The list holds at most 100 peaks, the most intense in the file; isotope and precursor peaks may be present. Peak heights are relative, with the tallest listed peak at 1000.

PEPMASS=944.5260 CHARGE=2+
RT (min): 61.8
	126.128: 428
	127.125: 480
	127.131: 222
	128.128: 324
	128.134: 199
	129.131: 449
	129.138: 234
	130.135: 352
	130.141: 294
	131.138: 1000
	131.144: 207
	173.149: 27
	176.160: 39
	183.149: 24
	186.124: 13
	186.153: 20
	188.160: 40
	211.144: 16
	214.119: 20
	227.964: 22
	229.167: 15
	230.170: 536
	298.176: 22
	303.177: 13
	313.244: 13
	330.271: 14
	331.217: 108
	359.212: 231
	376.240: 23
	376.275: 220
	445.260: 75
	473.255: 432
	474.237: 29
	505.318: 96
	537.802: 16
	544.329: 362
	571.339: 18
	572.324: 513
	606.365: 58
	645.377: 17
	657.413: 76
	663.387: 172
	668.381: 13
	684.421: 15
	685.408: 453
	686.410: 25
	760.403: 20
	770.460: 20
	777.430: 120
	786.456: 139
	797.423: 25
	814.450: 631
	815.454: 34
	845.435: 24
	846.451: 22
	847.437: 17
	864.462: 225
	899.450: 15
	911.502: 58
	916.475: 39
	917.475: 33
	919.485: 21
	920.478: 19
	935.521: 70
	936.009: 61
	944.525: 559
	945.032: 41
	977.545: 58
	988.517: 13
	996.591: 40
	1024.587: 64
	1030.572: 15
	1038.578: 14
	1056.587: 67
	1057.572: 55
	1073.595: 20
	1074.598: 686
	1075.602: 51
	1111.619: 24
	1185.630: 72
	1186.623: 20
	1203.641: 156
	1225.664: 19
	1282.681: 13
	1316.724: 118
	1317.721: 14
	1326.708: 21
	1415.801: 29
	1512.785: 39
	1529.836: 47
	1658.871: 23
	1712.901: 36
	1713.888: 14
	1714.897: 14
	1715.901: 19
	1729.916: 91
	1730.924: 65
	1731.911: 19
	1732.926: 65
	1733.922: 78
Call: (tmt)-ENVLEPLSNGTEK(tmt), 99%
Elemental formula: C76[13C]8H140N18[15N]2O28; Theoretical neutral mass: 1887.0355 Da; Matched intensity: 92%; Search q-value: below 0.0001; Measured neutral mass: 1887.037 Da; Residues whose order the peaks leave open: none
Assigned peaks:
  126.13 tag reporter
  127.13 tag reporter
  127.13 tag reporter
  128.13 tag reporter
  128.13 tag reporter
  129.13 tag reporter
  129.14 tag reporter
  130.14 tag reporter
  130.14 tag reporter
  131.14 tag reporter
  131.14 tag reporter
  183.15 internal PL-CO
  186.12 internal NV-CO
  211.14 internal PL
  214.12 internal NV
  230.17 tag ion
  298.18 internal PLS
  331.22 a1
  359.21 b1
  376.28 y1
  445.26 a2
  473.26 b2
  505.32 y2
  537.80 y8^2+
  544.33 a3
  572.32 b3
  606.37 y3
  645.38 y4-H2O
  657.41 a4
  663.39 y4
  668.38 b4-NH3
  685.41 b4
  686.41 b4 isotope
  760.40 y5-NH3
  777.43 y5
  786.46 a5
  797.42 b5-NH3
  814.45 b5
  815.45 b5 isotope
  846.45 y6-H2O
  847.44 y6-NH3
  864.46 y6
  911.50 b6
  935.52 parent-H2O^2+
  936.01 parent-NH3^2+
  944.53 parent^2+
  945.03 parent^2+ isotope
  977.55 y7
  996.59 a7
  1024.59 b7
  1056.59 y8-H2O
  1057.57 y8-NH3
  1074.60 y8
  1075.60 y8 isotope
  1111.62 b8
  1185.63 y9-H2O
  1186.62 y9-H2O isotope
  1203.64 y9
  1225.66 b9
  1282.68 b10
  1316.72 y10
  1317.72 y10 isotope
  1415.80 y11
  1512.79 b12
  1529.84 y12

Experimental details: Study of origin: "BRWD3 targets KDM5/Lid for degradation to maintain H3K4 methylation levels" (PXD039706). Derived from Drosophila melanogaster. Experimental condition: material: embryos; time: 18-24 h after egg laying; extract: anti-HA immunoprecipitation; mixed conditions: BRWD3-HA IP and Oregon-R control IP, 3 replicates each. Digestion: trypsin. Spectra were acquired by HCD fragmentation; the instrument was Orbitrap Fusion.